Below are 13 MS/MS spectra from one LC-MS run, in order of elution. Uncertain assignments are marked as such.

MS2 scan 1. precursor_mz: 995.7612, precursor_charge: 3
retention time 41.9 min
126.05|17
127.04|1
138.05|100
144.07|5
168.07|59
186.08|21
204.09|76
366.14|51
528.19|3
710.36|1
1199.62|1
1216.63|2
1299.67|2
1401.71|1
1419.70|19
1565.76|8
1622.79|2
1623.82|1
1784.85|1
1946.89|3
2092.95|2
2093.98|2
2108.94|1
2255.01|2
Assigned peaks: no ion series assigned
Peptide candidates: unidentified

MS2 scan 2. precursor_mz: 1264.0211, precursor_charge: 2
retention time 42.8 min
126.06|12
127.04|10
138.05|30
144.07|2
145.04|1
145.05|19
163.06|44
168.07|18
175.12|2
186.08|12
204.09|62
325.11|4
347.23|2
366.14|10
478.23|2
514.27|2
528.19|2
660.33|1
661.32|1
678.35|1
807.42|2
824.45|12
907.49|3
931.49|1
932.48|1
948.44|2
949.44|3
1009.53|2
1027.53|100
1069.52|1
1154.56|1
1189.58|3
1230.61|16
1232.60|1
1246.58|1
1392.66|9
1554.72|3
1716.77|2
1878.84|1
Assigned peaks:
1027.53,Y1
204.09,HexNAc
138.05,HexNAc fragment
168.07,HexNAc-2H2O
1230.61,Y2
186.08,HexNAc-H2O
824.45,Y0
366.14,HexHexNAc
1392.66,Y3
1554.72,Y4
144.07,HexNAc fragment
514.27,Y1++
478.23,b(4)
1716.77,Y5
528.19,Hex2HexNAc
347.23,y(3)
678.35,b(6)
660.33,b(6)-H2O
661.32,b(6)-NH3
Peptide candidates: {"YSN(HexNAc2Hex8)LSLK": "90%"}
Chemical formula: C101H167N11O62

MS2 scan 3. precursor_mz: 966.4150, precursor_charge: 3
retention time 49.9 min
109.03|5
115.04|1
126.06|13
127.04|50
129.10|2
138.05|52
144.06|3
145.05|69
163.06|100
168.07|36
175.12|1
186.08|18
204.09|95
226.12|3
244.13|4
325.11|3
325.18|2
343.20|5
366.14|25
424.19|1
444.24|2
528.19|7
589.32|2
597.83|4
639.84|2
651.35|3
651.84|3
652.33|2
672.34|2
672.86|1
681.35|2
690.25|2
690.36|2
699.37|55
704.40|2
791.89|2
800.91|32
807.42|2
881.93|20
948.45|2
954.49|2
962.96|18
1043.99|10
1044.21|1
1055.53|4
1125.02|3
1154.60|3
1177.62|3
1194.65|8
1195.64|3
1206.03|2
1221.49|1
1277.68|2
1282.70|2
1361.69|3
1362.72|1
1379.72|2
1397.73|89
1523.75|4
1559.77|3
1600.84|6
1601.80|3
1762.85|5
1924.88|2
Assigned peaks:
204.09,HexNAc
1397.73,Y1
699.37,Y1++
138.05,HexNAc fragment
168.07,HexNAc-2H2O
800.91,Y2++
366.14,HexHexNAc
881.93,Y3++
186.08,HexNAc-H2O
962.96,Y4++
1043.99,Y5++
1194.65,Y0
528.19,Hex2HexNAc
1762.85,Y3
343.20,b(3)
597.83,Y0++
244.13,b(2)
226.12,b(2)-H2O
144.06,HexNAc fragment
325.18,b(3)-H2O
444.24,b(4)
704.40,b(6)
175.12,y(1)
Peptide candidates: {"DKVTFIN(HexNAc2Hex8)TTR": "90%"}
Chemical formula: C116H193N17O67

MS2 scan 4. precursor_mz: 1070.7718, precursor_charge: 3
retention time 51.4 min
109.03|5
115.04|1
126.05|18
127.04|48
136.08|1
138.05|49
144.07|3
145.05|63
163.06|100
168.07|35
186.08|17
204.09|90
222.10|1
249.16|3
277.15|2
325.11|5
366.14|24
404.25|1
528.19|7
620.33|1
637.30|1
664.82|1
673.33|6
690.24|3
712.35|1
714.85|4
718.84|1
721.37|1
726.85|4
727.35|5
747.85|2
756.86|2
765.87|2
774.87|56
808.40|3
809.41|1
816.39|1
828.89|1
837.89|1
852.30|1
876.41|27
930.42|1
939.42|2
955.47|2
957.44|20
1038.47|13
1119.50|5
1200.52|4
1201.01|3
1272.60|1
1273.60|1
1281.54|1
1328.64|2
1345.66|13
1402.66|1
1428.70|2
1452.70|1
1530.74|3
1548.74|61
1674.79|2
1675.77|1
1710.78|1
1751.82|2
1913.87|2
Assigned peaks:
204.09,HexNAc
1548.74,Y1
774.87,Y1++
138.05,HexNAc fragment
168.07,HexNAc-2H2O
876.41,Y2++
366.14,HexHexNAc
957.44,Y3++
186.08,HexNAc-H2O
1038.47,Y4++
1345.66,Y0
528.19,Hex2HexNAc
673.33,Y0++
1119.50,Y5++
144.07,HexNAc fragment
808.40,y(7)
249.16,a(2)
1751.82,Y2
955.47,y(8)
1913.87,Y3
277.15,b(2)
136.08,immonium Y
620.33,y(5)
721.37,y(6)
404.25,y(3)
Peptide candidates: {"YLN(HexNAc2Hex9)FSTSEKEK": "90%"}
Chemical formula: C130H208N16O76

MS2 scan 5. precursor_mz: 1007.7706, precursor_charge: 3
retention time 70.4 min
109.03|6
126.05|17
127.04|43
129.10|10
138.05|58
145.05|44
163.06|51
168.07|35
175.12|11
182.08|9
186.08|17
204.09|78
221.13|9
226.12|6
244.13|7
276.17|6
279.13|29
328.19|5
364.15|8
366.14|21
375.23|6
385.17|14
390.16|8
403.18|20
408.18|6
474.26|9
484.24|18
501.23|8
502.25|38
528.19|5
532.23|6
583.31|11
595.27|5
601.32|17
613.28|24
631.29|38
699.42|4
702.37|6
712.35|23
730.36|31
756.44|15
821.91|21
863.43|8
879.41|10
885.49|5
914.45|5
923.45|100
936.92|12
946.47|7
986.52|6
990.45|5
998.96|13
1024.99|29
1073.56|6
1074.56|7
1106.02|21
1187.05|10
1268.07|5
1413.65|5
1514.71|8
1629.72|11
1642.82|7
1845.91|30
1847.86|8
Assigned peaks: no ion series assigned
Peptide candidates: no confident match

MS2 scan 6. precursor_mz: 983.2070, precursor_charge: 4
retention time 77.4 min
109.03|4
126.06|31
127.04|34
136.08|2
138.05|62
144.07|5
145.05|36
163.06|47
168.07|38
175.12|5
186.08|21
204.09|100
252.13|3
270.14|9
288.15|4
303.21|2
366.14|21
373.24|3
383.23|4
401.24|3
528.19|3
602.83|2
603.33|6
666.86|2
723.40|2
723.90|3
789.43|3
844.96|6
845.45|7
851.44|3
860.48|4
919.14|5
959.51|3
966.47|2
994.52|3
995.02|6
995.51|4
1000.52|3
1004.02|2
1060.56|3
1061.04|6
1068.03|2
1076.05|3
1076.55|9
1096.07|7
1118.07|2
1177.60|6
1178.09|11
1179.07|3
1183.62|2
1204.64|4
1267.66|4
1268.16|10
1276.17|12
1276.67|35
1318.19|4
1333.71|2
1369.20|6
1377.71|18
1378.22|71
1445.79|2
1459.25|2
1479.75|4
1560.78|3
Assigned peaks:
204.09,HexNAc
138.05,HexNAc fragment
168.07,HexNAc-2H2O
1276.67,Y0++ M+1
186.08,HexNAc-H2O
366.14,HexHexNAc
1377.71,Y1++
1276.17,Y0++
270.14,b(3)-H2O
845.45,y(16)++ M+1
603.33,y(4)
844.96,y(16)++
995.02,y(19)++ M+1
175.12,y(1)
144.07,HexNAc fragment
860.48,y(7)
1204.64,y(11)
383.23,b(4)-H2O
288.15,b(3)
1076.05,y(20)++
723.90,y(13)++ M+1
994.52,y(19)++
789.43,y(6)
528.19,Hex2HexNAc
373.24,a(4)
401.24,b(4)
666.86,y(12)++
1445.79,y(13)
723.40,y(13)++
303.21,y(2)
602.83,y(11)++
136.08,immonium Y
Peptide candidates: {"VSTLYANNGSVLQGSTVASVYHKR plus an N-glycan near 1378 Da; its composition is open": "90%"}

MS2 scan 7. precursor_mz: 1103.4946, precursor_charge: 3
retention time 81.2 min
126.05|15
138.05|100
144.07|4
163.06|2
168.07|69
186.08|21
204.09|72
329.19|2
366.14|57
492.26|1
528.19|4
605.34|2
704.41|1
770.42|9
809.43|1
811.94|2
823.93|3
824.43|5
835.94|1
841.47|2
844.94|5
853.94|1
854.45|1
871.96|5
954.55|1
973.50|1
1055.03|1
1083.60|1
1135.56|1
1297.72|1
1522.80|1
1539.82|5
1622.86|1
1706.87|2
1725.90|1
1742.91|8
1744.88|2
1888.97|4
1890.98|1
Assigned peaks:
138.05,HexNAc fragment
204.09,HexNAc
168.07,HexNAc-2H2O
366.14,HexHexNAc
186.08,HexNAc-H2O
770.42,Y0++
1742.91,Y1
871.96,Y1++
1539.82,Y0
144.07,HexNAc fragment
528.19,Hex2HexNAc
1888.97,Y1+Fuc
841.47,y(7)
605.34,y(5)
329.19,y(3)
492.26,y(4)
954.55,y(8)
973.50,Y2++
1135.56,Y4++
704.41,y(6)
1083.60,y(9)
1297.72,y(11)
Peptide candidates: {"N(HexNAc4Hex5Fuc1)QTLELHVLYGPR": "90%"}
Chemical formula: C137H222N24O69

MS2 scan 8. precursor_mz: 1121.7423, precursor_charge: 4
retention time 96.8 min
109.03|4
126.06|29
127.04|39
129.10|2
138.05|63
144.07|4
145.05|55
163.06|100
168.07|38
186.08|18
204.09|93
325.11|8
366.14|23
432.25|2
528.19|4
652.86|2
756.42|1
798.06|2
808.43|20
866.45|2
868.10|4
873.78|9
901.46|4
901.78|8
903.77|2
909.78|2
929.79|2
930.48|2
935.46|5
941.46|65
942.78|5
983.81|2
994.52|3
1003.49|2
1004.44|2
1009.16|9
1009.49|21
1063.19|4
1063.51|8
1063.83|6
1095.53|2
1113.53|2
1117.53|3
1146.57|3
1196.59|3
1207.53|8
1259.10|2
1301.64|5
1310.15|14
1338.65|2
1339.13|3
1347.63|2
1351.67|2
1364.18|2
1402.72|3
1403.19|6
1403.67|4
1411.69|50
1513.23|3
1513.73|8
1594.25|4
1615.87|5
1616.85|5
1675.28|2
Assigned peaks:
204.09,HexNAc
941.46,Y1+++
138.05,HexNAc fragment
1411.69,Y1++
168.07,HexNAc-2H2O
366.14,HexHexNAc
1009.49,Y2+++ M+1
808.43,y(14)++
186.08,HexNAc-H2O
1310.15,Y0++
1009.16,Y2+++
873.78,Y0+++
1513.73,Y2++ M+1
1615.87,y(14)
528.19,Hex2HexNAc
1063.19,Y3+++
144.07,HexNAc fragment
1594.25,Y3++
1513.23,Y2++
994.52,y(17)++
1196.59,y(21)++
1004.44,b(9)
432.25,y(4)
1095.53,y(19)++
1675.28,Y4++
129.10,y(1)-H2O
798.06,y(21)+++
756.42,y(7)
Peptide candidates: {"IN(HexNAc2Hex9)TTSDEKDPTNPFRFPNIGVEK": "90%"}
Chemical formula: C185H295N33O94

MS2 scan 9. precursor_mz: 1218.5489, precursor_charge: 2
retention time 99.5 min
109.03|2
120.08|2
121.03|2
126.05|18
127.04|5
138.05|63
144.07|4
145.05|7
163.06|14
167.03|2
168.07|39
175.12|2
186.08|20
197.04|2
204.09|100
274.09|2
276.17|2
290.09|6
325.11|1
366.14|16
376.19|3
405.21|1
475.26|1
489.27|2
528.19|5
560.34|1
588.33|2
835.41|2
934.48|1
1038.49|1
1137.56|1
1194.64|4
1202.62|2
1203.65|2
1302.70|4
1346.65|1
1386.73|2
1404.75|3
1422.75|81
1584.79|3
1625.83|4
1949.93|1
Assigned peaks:
204.09,HexNAc
1422.75,Y1
138.05,HexNAc fragment
168.07,HexNAc-2H2O
186.08,HexNAc-H2O
366.14,HexHexNAc
528.19,Hex2HexNAc
144.07,HexNAc fragment
1625.83,Y2
376.19,b(3)
175.12,y(1)
120.08,immonium F
588.33,b(5)
276.17,y(2)
489.27,b(4)
1949.93,Y4
405.21,y(3)
475.26,internal DFIV
Peptide candidates: {"LDFIVLN(HexNAc2Hex5)ETR": "90%"}
Chemical formula: C101H166N16O52

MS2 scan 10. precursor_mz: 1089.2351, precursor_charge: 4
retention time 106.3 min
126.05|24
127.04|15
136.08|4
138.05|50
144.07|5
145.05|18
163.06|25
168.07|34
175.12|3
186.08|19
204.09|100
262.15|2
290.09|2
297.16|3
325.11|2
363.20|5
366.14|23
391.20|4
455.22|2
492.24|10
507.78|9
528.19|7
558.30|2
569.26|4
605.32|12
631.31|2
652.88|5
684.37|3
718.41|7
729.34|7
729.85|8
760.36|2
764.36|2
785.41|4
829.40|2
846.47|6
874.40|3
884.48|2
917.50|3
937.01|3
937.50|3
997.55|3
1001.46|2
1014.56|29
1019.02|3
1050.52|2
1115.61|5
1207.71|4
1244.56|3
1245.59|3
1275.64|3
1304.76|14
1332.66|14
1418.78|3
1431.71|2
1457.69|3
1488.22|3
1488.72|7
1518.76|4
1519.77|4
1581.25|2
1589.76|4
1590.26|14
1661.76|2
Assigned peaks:
204.09,HexNAc
138.05,HexNAc fragment
168.07,HexNAc-2H2O
1014.56,y(9)
366.14,HexHexNAc
186.08,HexNAc-H2O
1332.66,y(12)
1590.26,Y1++ M+1
605.32,y(5)
492.24,y(4)
507.78,y(9)++
729.85,b(13)++ M+1
718.41,y(6)
528.19,Hex2HexNAc
1488.72,Y0++ M+1
729.34,b(13)++
846.47,y(7)
363.20,y(3)
144.07,HexNAc fragment
1115.61,y(10)
1519.77,y(14) M+1
1589.76,Y1++
1518.76,y(14)
1275.64,y(11)
1244.56,b(11)
1488.22,Y0++
1457.69,b(13)
297.16,internal PAQ
175.12,y(1)
917.50,y(8)
764.36,b(14)-NH3++
1001.46,b(8)
558.30,y(10)++
262.15,y(2)
1431.71,y(13)
Peptide candidates: {"VFDLHQNM(ox)GSVN(HexNAc2Hex6)VSVGC(cam)TPAQLIETSR": "90%"}
Chemical formula: C177H289N39O83S2

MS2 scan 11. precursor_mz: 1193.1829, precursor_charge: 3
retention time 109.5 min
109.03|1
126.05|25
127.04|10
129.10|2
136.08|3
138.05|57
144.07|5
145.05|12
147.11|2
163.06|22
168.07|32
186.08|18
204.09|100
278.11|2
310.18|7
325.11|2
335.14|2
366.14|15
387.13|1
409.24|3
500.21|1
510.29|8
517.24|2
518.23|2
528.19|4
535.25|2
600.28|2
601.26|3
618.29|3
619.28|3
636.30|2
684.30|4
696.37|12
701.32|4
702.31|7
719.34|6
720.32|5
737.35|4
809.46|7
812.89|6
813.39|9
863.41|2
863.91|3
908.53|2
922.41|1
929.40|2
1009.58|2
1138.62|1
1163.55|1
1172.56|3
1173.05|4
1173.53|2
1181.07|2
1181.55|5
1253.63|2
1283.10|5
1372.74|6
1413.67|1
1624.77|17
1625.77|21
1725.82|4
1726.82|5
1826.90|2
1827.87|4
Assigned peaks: no ion series assigned
Peptide candidates: unknown

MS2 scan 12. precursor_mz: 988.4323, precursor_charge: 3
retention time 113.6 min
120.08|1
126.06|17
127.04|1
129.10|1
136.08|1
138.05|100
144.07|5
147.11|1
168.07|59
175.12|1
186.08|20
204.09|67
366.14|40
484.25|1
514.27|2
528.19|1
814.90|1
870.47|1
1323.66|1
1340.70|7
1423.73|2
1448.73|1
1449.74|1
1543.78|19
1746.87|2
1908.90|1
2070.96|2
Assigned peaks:
138.05,HexNAc fragment
204.09,HexNAc
168.07,HexNAc-2H2O
366.14,HexHexNAc
186.08,HexNAc-H2O
1543.78,Y1
1340.70,Y0
144.07,HexNAc fragment
514.27,y(4)
1746.87,Y2
2070.96,Y4
136.08,immonium Y
528.19,Hex2HexNAc
129.10,y(1)-H2O
120.08,immonium F
1908.90,Y3
147.11,y(1)
870.47,y(8)
484.25,y(9)-NH3++
Peptide candidates: {"GWLN(HexNAc4Hex5)GSLVGFYK": "90%"}
Chemical formula: C127H195N19O61

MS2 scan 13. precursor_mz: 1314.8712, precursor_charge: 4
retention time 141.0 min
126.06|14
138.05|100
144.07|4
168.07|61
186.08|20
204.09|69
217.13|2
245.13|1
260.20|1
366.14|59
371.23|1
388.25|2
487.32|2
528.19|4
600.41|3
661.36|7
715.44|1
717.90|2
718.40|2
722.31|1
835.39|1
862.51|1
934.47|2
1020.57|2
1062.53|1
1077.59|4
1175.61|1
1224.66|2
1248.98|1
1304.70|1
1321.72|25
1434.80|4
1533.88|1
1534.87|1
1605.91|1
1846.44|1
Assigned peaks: no ion series assigned
Peptide candidates: unknown

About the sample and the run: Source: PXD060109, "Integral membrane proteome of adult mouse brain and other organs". This sample is of Mus musculus origin. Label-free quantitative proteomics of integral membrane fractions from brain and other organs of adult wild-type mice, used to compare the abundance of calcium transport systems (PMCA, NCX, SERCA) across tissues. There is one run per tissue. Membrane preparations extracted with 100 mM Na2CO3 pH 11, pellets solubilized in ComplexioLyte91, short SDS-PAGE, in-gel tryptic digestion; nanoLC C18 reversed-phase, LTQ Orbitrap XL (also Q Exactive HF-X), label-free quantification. Recorded for this sample: genotype: wild type; material: lung; extract: integral membrane fraction (carbonate-extracted); time: adult. Protease: trypsin.